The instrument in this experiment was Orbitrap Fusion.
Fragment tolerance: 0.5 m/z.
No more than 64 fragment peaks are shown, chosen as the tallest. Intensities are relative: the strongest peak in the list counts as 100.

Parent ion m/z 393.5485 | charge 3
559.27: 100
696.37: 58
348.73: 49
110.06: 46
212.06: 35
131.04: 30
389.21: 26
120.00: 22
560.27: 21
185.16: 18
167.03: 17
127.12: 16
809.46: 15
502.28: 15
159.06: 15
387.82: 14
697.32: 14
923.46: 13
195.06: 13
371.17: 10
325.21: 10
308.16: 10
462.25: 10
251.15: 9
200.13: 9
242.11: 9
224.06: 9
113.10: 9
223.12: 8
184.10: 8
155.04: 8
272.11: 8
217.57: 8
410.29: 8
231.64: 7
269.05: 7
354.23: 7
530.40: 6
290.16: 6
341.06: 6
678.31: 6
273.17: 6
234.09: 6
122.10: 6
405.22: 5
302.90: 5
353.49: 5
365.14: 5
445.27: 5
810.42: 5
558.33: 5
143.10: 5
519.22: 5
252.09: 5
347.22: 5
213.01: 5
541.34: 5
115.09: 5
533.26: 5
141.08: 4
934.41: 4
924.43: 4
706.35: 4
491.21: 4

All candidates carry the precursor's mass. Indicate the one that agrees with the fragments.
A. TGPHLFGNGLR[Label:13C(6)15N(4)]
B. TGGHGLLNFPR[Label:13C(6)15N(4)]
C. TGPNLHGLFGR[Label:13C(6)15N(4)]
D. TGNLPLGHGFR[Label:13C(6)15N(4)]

It's C: TGPNLHGLFGR[Label:13C(6)15N(4)]. Matches among the b and y ions: 4 for A, 5 for B, 14 for C and 8 for D.

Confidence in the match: 99%
Assigned peaks:
110.06 imm. H
120.00 imm. F
131.04 a2
141.08 b2-H2O
159.06 b2
167.03 y1-H2O
185.16 y1
195.06 y3++
224.06 y2-H2O
242.11 y2
348.73 y6++
371.17 y3-H2O
387.82 precursor-H2O+++
389.21 y3
405.22 y7++
462.25 y8++
502.28 y4
559.27 y5
560.27 y5 iso1
696.37 y6
697.32 y6 iso1
809.46 y7
810.42 y7 iso1
923.46 y8
924.43 y8 iso1